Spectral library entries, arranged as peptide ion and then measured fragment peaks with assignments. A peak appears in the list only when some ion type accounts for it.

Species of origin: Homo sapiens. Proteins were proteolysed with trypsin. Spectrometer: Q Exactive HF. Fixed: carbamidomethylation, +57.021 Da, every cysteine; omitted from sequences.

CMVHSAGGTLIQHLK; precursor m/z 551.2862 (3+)
147.113 68 y1
260.197 34 y2
292.077 19 b2
379.210 66 int(IQH)
397.257 79 y3
507.300 19 y4-H2O
508.291 54 y4-NH3
525.313 51 y4
528.206 20 b4
638.396 100 y5
751.473 37 y6
883.355 50 b9-H2O
Confidence: 0.99